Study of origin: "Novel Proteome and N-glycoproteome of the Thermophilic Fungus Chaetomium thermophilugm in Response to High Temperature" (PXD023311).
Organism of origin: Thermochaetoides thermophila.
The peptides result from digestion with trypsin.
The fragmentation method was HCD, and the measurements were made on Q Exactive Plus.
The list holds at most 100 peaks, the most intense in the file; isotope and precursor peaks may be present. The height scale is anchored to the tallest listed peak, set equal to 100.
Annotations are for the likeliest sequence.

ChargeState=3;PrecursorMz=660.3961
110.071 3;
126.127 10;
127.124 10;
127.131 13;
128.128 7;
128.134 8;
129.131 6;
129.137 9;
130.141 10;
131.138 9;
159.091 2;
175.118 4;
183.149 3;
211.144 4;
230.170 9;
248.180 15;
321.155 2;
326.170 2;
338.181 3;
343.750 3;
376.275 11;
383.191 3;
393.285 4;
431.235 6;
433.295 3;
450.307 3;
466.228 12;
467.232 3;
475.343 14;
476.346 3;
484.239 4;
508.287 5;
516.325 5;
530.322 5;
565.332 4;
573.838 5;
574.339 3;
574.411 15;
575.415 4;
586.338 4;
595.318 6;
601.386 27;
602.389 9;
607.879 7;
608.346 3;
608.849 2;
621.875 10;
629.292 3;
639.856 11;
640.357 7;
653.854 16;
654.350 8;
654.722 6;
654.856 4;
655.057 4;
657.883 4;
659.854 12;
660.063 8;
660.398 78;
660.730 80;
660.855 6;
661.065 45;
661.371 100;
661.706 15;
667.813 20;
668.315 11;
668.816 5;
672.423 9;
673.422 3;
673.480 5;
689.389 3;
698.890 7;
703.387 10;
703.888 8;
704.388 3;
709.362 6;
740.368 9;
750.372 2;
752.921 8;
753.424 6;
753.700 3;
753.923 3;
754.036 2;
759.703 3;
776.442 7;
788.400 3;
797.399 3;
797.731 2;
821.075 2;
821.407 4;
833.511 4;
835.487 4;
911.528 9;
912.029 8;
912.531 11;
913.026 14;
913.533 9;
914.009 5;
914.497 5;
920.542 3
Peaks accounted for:
- y1, 376.275
- y2, 475.343
- y3, 574.411
- y4, 673.480
- y5, 833.511
- y6, 920.542
- b2²⁺, 343.750
- b3²⁺, 393.285
- b4²⁺, 450.307
- b5²⁺, 530.322
- b6²⁺, 573.838
- b7²⁺, 653.854
- b8²⁺, 703.387
- b9²⁺, 752.921
- precursor-NH3³⁺, 654.722
- precursor³⁺, 660.398
- cleaved tag, 230.170
- reporter, 126.127
- reporter, 127.124
- reporter, 127.131
- reporter, 128.128
- reporter, 128.134
- reporter, 129.131
- reporter, 129.137
- reporter, 130.141
- reporter, 131.138
- y2 iso1, 476.346
- b6²⁺ iso1, 574.339
- y3 iso1, 575.415
- b7²⁺ iso1, 654.350
- b7²⁺ iso2, 654.856
- precursor-NH3³⁺ iso1, 655.057
- precursor³⁺ iso1, 660.730
- precursor³⁺ iso2, 661.065
- b8²⁺ iso1, 703.888
- b8²⁺ iso2, 704.388
- b9²⁺ iso1, 753.424
- b9²⁺ iso2, 753.923
Potential peptides:
  [TMT6plex]-K[TMT6plex]VVNC[Carbamidomethyl]SC[Carbamidomethyl]VVVK[TMT6plex] [firm, 99%]
Molecular formula: C78[13C]12H158N19[15N]3O22S2; Monoisotopic mass: 1978.1676 Da; Bonds covered: 9 of 10; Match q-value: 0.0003; From protein: 40S ribosomal protein S12 (CTHT_0070080, G0SHH9); Organism: Chaetomium thermophilum; Precursor neutral mass: 1978.166 Da